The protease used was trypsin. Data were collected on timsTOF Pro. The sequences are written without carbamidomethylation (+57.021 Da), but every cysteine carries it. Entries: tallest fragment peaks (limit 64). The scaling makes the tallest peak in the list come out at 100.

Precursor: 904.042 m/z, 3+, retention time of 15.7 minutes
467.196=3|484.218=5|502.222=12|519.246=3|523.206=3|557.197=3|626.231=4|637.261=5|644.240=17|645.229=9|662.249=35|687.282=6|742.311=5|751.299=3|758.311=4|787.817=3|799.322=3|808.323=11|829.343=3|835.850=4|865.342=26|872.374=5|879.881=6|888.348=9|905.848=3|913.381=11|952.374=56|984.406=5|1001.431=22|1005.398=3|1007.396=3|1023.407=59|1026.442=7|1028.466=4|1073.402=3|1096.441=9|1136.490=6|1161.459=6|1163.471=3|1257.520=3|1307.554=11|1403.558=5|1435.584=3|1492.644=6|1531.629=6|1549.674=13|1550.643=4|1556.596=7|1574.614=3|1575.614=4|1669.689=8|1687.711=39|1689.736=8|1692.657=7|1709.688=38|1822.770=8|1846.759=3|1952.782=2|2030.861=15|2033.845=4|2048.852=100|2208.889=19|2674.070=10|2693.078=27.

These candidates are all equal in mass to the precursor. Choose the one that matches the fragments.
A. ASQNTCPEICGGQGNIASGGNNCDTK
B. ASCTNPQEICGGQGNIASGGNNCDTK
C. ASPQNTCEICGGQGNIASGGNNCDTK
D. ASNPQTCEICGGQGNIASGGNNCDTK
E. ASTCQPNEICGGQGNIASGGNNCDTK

(A)
How many b and y ions does each candidate match? 22 for A, 18 for B, 18 for C, 18 for D and 18 for E.

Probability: 0.99
Annotated peaks: 2048.852 y20, 1023.407 y10, 952.374 y9, 1687.711 b16, 1709.688 y17, 662.249 b6, 865.342 y8, 1001.431 b9, 2208.889 y21, 644.240 b6-H2O, 2030.861 y20-H2O, 1549.674 y16, 502.222 b5, 1307.554 y13, 808.323 y7, 888.348 b8, 645.229 b6-NH3, 1096.441 y21-NH3 2+, 1822.770 y18, 1669.689 b16-H2O, 1692.657 y17-NH3, 1556.596 b15-H2O, 1136.490 y11, 1161.459 b10, 1531.629 y16-H2O, 1492.644 y15, 1403.558 b13, 984.406 b9-NH3, 637.261 y5, 484.218 b5-H2O, 1575.614 b15 13C, 751.299 y6, 1574.614 b15, 1005.398 y10-H2O